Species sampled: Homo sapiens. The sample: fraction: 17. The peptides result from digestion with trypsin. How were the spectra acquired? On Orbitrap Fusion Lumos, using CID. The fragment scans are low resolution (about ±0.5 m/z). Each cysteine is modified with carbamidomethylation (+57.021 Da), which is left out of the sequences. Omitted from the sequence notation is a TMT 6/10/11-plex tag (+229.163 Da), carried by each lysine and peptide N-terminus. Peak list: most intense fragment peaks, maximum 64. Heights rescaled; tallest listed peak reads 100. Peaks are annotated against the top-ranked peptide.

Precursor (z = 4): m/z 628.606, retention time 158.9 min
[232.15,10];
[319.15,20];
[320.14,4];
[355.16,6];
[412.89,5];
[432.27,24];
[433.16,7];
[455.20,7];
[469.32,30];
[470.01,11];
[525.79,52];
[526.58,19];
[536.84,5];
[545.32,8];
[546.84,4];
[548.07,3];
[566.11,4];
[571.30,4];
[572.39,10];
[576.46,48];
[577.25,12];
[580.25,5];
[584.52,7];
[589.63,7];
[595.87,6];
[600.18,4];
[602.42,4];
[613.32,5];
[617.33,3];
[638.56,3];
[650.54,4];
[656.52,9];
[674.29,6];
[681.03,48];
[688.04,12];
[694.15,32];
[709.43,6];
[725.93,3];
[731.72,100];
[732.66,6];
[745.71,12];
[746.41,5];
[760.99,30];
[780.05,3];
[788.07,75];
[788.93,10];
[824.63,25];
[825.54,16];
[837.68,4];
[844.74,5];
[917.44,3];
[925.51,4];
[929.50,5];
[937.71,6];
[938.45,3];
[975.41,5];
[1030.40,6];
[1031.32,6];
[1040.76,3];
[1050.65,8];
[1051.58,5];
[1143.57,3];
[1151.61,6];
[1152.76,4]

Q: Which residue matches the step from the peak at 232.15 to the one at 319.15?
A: The interval measures 87.00 and matches serine (S), residue mass 87.03.

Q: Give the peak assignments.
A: y2 (232.15), y3 (319.15), y4 (432.27), y4 isotope (433.16), b7 2+ (469.32), y5 (545.32), b9 2+ (576.46), b4 (638.56), y6 (674.29), y12 2+ (681.03), b5 (709.43), y13 2+ (731.72), b12 2+ (745.71), y14 2+ (788.07), b6 (824.63), b6 isotope (825.54), b17 2+ (1040.76), b8 (1050.65), b8 isotope (1051.58)

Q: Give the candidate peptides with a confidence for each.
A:
1) VVPLADIITPNQFEAELLSGR (confidence 99%)

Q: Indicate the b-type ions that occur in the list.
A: b4, b5, b6, b7, b8, b9, b12 and b17.

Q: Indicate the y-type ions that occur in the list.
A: y2, y3, y4, y5, y6, y12, y13 and y14.

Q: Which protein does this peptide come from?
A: Pyridoxal kinase (PDXK, O00764), residues 140 to 160.